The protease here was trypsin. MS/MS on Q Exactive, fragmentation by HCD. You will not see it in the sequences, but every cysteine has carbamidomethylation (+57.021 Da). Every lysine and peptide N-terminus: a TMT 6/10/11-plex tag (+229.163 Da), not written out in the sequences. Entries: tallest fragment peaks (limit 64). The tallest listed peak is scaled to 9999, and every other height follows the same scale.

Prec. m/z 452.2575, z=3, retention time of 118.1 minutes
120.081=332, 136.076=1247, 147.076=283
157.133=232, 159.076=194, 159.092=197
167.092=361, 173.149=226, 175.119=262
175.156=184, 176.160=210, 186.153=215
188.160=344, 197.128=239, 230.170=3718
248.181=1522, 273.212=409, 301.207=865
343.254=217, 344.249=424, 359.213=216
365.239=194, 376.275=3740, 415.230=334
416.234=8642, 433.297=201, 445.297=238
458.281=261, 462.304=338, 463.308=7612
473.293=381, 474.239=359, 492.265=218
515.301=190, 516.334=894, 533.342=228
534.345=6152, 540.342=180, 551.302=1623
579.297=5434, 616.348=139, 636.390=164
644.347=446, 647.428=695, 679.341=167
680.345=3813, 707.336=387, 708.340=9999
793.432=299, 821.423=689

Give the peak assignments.
y(1)+ (376.275), y(2)+ (463.308), y(3)+ (534.345), y(4)+ (647.428), b(1)+ (301.207), b(2)+ (416.234), b(3)+ (579.297), b(4)+ (708.340), b(5)+ (821.423), y(2)-H2O+ (445.297), y(3)-H2O+ (516.334), a(1)+ (273.212), a(3)+ (551.302), a(4)+ (680.345), a(5)+ (793.432), internal-AS (159.076), Imm-Y (136.076), intact tag (230.170)

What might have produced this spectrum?
ADYEIASK
Assignment confidence: 99%
Could also be: none

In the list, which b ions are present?
b1, b2, b3, b4 and b5.

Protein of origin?
Putative RNA-binding protein Luc7-like 1 (LUC7L, Q9NQ29), residues 69 to 76 (shared; other genes: 1).

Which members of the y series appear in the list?
y1, y2, y3 and y4.